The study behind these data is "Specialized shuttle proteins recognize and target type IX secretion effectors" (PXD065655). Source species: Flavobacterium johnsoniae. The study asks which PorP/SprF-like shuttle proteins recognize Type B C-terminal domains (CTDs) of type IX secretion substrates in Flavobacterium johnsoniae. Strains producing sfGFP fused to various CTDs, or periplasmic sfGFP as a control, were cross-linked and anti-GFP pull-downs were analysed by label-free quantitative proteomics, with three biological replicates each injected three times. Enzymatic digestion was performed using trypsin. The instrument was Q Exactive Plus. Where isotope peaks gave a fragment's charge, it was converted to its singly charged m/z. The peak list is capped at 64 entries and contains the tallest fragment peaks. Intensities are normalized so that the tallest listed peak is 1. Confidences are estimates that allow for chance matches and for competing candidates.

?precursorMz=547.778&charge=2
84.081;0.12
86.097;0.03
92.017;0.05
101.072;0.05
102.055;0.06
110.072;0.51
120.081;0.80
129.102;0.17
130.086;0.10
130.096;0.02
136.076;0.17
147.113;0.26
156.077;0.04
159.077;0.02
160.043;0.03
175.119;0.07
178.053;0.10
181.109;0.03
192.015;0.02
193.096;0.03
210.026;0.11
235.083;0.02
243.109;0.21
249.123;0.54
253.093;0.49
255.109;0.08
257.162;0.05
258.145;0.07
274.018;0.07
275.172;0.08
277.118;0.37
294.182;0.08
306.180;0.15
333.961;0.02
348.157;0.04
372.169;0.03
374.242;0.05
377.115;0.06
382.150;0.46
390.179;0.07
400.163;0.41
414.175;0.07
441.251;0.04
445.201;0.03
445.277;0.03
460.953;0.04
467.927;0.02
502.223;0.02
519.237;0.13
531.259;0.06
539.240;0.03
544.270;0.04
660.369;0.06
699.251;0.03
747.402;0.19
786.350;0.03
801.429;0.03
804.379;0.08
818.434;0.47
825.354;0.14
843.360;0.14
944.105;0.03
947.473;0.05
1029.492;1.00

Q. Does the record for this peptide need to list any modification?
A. None.

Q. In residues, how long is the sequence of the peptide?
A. Number of residues: 10.

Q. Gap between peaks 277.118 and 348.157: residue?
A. It works out to 71.039, which fits alanine (A) (residue mass 71.037).

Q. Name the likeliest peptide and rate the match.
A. FEASNTAVQK
Est. probability: 99%

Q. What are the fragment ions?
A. y1 (147.11), y2 (275.17), y3 (374.24), y4 (445.28), y6 (660.37), y7 (747.40), y8 (818.43), y9 (947.47), b2 (277.12), b3 (348.16), y1-18 (129.10), y1-17 (130.09), y2-18 (257.16), y2-17 (258.15), a2 (249.12), immonium K-17 (84.08), immonium Q (101.07), immonium E (102.06), immonium F (120.08)

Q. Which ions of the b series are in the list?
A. b2 and b3.

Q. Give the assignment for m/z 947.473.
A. The ion y9 gives the peak at m/z 947.473; it corresponds to the last 9 residues (EASNTAVQK), charge 1+.